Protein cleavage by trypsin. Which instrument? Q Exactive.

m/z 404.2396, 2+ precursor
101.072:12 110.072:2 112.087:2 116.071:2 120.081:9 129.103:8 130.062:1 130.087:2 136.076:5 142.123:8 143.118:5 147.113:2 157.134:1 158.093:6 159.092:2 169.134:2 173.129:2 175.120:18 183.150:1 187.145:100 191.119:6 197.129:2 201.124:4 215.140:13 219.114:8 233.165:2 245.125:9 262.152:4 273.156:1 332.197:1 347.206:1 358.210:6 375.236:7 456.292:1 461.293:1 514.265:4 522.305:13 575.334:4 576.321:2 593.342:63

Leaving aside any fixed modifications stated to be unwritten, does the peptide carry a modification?
No modifications to list.

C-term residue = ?
R (arginine).

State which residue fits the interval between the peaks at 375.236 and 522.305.
The spacing of 147.069 matches phenylalanine (F), whose residue mass is 147.068.

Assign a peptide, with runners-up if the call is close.
TIAFLSR
Confidence: high, 99%

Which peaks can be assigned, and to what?
175.120	y1
262.152	y2
375.236	y3
522.305	y4
593.342	y5
215.140	b2
158.093	y1-NH3
245.125	y2-NH3
358.210	y3-NH3
575.334	y5-H2O
576.321	y5-NH3
197.129	b2-H2O
187.145	a2
173.129	internal-LS-CO
191.119	internal-AF-CO
201.124	internal-LS
219.114	internal-AF
332.197	internal-IAF
112.087	Imm-R-NH3
120.081	Imm-F

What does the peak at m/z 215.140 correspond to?
The m/z 215.140 peak is b2, meaning the first 2 residues (TI), charge 1+.

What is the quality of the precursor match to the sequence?
A theoretical m/z of 404.2398 puts the error at -0.5 ppm.

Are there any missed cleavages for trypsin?
Missed sites: 0.

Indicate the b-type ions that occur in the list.
b2.